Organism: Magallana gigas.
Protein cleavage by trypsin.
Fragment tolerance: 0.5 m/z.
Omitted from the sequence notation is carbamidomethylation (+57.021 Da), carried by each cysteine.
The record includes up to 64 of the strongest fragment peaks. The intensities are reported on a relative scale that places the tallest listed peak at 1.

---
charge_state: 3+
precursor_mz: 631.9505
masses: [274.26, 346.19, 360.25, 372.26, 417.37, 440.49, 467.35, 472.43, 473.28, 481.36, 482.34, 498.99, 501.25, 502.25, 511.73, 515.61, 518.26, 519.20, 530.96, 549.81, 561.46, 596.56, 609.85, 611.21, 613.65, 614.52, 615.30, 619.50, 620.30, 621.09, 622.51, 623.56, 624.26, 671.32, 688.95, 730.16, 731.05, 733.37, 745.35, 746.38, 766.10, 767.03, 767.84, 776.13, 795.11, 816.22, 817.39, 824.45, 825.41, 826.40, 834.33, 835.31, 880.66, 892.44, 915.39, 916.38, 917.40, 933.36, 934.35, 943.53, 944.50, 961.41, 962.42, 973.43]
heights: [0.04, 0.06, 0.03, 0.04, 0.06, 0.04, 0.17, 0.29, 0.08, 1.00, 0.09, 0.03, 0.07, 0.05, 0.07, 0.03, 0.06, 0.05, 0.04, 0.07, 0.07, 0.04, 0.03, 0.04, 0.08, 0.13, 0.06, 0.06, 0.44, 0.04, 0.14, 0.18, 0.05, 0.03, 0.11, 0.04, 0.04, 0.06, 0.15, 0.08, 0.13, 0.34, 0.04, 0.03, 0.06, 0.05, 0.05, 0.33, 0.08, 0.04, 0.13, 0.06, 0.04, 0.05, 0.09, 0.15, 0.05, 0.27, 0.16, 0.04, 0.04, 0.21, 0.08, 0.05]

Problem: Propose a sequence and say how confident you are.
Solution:
1) QNTPDDYVPMNTTAGNR (0.99)

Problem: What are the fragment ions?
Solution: 346.19 [y3] | 518.26 [y5] | 733.37 [y7] | 961.41 [y9] | 481.36 [y9++] | 530.96 [y10++] | 671.32 [b6] | 834.33 [b7] | 933.36 [b8] | 467.35 [b8++] | 688.95 [b12++] | 472.43 [y9-H2O++] | 767.03 [y14-H2O++] | 915.39 [b8-H2O] | 916.38 [b8-NH3] | 766.10 [b14-H2O++] | 835.31 [b7 iso1] | 917.40 [b8-NH3 iso1] | 934.35 [b8 iso1] | 962.42 [y9 iso1]

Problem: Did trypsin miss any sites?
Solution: None present.

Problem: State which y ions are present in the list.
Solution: y3, y5, y7, y9 and y10.